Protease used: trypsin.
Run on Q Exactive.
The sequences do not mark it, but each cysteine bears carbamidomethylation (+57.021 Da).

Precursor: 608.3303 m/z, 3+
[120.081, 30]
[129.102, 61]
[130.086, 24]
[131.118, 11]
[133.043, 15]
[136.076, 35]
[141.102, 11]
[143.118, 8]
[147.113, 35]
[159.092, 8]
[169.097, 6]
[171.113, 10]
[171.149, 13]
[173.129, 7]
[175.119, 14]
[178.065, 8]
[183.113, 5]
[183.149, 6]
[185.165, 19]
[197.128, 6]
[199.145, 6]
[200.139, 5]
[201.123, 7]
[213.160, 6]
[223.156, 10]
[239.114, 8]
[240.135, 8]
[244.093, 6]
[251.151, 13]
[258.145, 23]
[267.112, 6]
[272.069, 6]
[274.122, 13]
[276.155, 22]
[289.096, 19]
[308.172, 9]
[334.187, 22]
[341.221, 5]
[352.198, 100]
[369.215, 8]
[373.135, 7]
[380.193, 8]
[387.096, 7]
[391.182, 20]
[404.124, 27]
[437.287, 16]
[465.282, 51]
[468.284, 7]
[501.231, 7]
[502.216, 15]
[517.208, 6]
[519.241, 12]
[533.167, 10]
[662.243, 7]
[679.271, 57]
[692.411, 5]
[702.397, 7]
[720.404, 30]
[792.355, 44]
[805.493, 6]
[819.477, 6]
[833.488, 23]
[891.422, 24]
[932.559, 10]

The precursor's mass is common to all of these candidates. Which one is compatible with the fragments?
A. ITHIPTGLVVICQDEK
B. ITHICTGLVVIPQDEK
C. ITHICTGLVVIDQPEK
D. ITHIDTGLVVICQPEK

(A)
The number of matched b and y ions is 12 for A, 6 for B, 4 for C and 4 for D.

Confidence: 99%
Fragment annotation: 352.198 [b3], 129.102 [y1-H2O], 679.271 [y5], 465.282 [b4], 792.355 [y6], 147.113 [y1], 720.404 [b7], 404.124 [int. CQD], 130.086 [y1-NH3], 891.422 [y7], 833.488 [b8], 258.145 [y2-H2O], 334.187 [b3-H2O], 276.155 [y2], 391.182 [y3], 185.165 [int. LV-CO], 289.096 [int. CQ], 437.287 [a4], 133.043 [immonium C(cam)], 502.216 [y4-NH3], 274.122 [int. IC], 251.151 [int. HI], 171.149 [int. VV-CO], 519.241 [y4], 223.156 [int. HI-CO], 932.559 [b9], 171.113 [int. GL], 533.167 [int. CQDE], 369.215 [int. IPTG], 239.114 [int. TH], 143.118 [int. GL-CO], 702.397 [b7-H2O], 373.135 [int. QDE], 468.284 [int. PTGLV], 662.243 [y5-NH3], 501.231 [y4-H2O], 197.128 [b2-H2O], 517.208 [int. ICQD], 805.493 [a8], 244.093 [int. QD], 199.145 [int. VV], 213.160 [int. LV], 692.411 [a7]